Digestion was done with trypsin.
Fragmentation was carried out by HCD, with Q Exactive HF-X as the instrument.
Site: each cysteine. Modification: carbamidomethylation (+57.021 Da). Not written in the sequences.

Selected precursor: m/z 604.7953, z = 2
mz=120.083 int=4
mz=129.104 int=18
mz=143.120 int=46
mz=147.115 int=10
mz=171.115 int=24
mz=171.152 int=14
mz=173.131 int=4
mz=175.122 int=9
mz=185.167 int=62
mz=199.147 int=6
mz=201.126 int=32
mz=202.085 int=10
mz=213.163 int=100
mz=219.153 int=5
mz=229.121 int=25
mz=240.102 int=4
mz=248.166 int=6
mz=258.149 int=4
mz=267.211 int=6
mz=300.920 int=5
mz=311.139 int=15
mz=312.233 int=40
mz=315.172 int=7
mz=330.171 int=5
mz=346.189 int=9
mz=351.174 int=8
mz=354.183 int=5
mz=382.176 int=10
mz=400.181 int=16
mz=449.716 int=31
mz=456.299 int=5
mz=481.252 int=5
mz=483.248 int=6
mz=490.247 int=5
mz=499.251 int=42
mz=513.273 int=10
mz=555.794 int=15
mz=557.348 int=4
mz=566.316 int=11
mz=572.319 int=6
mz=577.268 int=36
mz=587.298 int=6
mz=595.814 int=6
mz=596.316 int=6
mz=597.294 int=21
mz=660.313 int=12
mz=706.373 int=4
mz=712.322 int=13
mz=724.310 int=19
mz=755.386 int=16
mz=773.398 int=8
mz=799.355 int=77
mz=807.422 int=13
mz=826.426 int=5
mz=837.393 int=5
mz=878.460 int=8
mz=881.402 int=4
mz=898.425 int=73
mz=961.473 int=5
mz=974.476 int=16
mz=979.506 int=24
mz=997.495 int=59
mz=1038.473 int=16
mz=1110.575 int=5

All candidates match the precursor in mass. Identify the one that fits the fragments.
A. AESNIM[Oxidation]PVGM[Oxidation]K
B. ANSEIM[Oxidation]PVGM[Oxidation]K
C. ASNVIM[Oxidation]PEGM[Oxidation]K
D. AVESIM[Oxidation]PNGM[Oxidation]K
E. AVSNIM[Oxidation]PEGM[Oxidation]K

Answer E: AVSNIM[Oxidation]PEGM[Oxidation]K.

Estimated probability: 0.99
Ions assigned:
y(1)-H2O	129.104
a(2)	143.120
y(1)	147.115
b(2)	171.115
b(3)	258.149
y(3)	351.174
b(4)-H2O	354.183
y(5)-CH4SO	513.273
y(5)	577.268
y(6)-CH4SO	660.313
y(6)	724.310
y(7)-CH4SO	773.398
y(7)	837.393
y(9)-CH4SO	974.476
y(9)	1038.473
Probable co-eluting peptide: VLVVSDNHGNR/2 at m/z 605.33, with y(1) 175.122, b(2) 213.163, b(3) 312.233, y(3) 346.189, y(4) 483.248, y(5) 597.294, y(6) 712.322, y(7) 799.355, y(8) 898.425, y(9) 997.495, y(10) 1110.575